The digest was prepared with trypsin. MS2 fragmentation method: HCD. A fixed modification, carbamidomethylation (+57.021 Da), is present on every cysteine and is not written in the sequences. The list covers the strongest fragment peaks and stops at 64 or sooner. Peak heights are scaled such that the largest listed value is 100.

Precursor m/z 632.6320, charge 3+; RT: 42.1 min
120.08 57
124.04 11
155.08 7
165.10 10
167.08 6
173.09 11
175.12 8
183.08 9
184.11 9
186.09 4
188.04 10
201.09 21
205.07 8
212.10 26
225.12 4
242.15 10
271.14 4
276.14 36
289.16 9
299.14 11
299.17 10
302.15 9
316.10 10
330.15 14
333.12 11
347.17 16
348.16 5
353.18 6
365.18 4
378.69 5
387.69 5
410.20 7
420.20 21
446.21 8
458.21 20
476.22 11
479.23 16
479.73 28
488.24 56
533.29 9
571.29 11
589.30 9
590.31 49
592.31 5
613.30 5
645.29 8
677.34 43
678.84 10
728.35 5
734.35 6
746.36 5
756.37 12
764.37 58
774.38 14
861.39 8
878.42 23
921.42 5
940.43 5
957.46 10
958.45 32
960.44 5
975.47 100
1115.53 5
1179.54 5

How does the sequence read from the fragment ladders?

A precursor at m/z 632.6320 with charge 3+ means a neutral mass of 1894.874 Da.

In the y series, reading runs from the C-terminus and begins at water plus a proton (19.018):
y1 175.12: +156.10 = R
y2 289.16: +114.04 = N
y3 420.20: +131.04 = M
y4 533.29: +113.09 = L/I
y5 590.31: +57.02 = G
y6 677.34: +87.03 = S
y7 764.37: +87.03 = S
y8 878.42: +114.05 = N
y9 975.47: +97.05 = P
y11 1179.54: +204.07 = a gap that may be F + G, or G + M(+15.99) (this step gives no order)
End of the y ladder to MH+: 716.34 = residues not identified by this step

The b series goes from the N-terminus, and its starting value is a proton (1.007):
b2 201.09: +200.08 = a gap that may be A + E (this step gives no order)
b3 348.16: +147.07 = F
b4 476.22: +128.06 = Q
b5 589.30: +113.08 = L/I
b7 774.38: +185.08 = a gap that may be A + N, or G + Q (this step gives no order)
b8 921.42: +147.04 = M(+15.99)

Joining the ladders at b 589.30 and y 1179.54: 128.05 = Q
Joining the ladders at b 774.38 and y 1179.54: 57.03 = G

So far the sequence reads <200.08>FQLQGM[Oxidation]PNSSGLMNR, with masses in place of the unread parts. L = Leu or Ile.

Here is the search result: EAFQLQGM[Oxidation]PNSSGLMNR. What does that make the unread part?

EA weighs 200.080, for the gap of 200.08.
The whole peptide comes to 1894.867 Da, against 1894.874 measured.

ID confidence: secure, 99%
Annotation:
975.47 → y9
764.37 → y7
120.08 → imm(F)
488.24 → y9(2+)
590.31 → y5
677.34 → y6
276.14 → int(FQ)
958.45 → y9-17
479.73 → y9-17(2+)
212.10 → int(PN)
878.42 → y8
420.20 → y3
201.09 → b2
458.21 → b4-18
347.17 → int(AFQ)
479.23 → y9-18(2+)
774.38 → b7
330.15 → b3-18
756.37 → b7-18
173.09 → a2
571.29 → b5-18
333.12 → int(QGM[Oxidation])
299.14 → int(PNS)
476.22 → b4
242.15 → int(QL)
299.17 → int(LQG)
957.46 → y9-18
533.29 → y4
589.30 → b5
183.08 → b2-18
184.11 → int(PN-28)
289.16 → y2
205.07 → int(GM[Oxidation])
645.29 → y12-18(2+)
175.12 → y1
861.39 → y8-17
446.21 → int(LQGM[Oxidation])
1179.54 → y11
921.42 → b8
348.16 → b3
746.36 → y7-18
1115.53 → y11-64
186.09 → int(QG)